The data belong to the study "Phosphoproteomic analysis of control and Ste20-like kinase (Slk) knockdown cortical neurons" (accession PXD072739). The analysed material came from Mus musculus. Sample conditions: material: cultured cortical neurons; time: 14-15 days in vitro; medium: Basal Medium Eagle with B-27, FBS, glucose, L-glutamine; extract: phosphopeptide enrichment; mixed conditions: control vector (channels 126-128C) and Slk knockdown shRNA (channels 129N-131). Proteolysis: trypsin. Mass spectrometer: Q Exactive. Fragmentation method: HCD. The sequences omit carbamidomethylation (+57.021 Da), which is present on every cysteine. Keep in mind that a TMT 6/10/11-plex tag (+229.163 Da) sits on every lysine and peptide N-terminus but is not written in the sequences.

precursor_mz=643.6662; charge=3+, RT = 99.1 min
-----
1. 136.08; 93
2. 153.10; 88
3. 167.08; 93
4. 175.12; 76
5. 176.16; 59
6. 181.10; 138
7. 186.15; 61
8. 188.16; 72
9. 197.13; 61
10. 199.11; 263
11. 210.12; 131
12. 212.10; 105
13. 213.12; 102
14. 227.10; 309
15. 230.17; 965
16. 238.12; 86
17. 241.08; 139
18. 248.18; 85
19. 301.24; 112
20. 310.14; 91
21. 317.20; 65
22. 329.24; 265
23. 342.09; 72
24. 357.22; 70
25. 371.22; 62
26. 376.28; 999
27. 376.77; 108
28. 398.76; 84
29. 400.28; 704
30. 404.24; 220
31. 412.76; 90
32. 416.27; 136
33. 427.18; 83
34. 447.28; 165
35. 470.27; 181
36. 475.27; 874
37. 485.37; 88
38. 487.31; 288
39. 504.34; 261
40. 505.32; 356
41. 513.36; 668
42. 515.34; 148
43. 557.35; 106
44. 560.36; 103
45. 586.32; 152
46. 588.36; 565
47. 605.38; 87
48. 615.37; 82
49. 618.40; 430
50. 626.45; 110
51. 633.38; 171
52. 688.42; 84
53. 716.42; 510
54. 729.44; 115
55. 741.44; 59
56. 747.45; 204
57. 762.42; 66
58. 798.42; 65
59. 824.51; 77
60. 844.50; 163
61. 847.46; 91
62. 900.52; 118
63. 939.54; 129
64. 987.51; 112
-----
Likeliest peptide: SSAIQMGT(+79.97)PELEK
Reliability: high
Modified residues: phosphorylation on T8
Calculated mass: 1927.9732 Da
Explained intensity: 54%
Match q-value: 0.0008
Order taken from the database: G7-T8
Fragment annotation: y1 (376.28), y2 (505.32), y3 (618.40), y4 (747.45), y5 (844.50), b1 (317.20), b2 (404.24), b3 (475.27), b4 (588.36), b5 (716.42), b6 (847.46), y2-H2O (487.31), y4-H2O (729.44), b8-H3PO4 (987.51), a3 (447.28), a4 (560.36), a5 (688.42), internal-PE-CO (199.11), internal-PE (227.10), tag ion (230.17)